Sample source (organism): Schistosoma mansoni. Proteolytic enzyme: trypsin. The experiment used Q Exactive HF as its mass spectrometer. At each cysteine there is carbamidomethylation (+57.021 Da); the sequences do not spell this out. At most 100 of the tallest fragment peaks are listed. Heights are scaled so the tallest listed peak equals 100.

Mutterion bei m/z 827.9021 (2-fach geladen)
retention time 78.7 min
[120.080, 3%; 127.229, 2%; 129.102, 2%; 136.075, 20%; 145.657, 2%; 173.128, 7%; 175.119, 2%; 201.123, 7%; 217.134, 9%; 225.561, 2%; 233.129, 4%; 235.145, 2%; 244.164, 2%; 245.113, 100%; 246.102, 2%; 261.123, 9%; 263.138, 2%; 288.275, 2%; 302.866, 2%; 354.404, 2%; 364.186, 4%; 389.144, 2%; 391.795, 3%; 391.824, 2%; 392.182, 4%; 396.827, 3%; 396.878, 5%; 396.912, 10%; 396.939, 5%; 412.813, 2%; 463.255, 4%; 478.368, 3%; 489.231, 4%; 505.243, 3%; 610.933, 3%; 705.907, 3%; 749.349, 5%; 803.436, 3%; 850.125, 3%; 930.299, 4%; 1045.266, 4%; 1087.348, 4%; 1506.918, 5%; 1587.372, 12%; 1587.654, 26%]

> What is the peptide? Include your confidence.
SIYVEGGSLPYPFPE
Est. probability: 0.99
Could also be: nothing close

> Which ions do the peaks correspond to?
120.080 is Imm-F | 136.075 is Imm-Y | 173.128 is a2 | 201.123 is b2 | 233.129 is int(PY-CO) | 235.145 is int(YV-CO) | 245.113 is y2 | 261.123 is int(PY) | 263.138 is int(YV) | 364.186 is b3 | 392.182 is y3 | 463.255 is b4 | 489.231 is y4 | 505.243 is int(PYPF) | 749.349 is y6

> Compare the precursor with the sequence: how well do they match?
Referenced to the computed m/z of 827.9036, the error is -1.8 ppm.

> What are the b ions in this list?
b2, b3 and b4.

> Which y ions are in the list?
y2, y3, y4 and y6.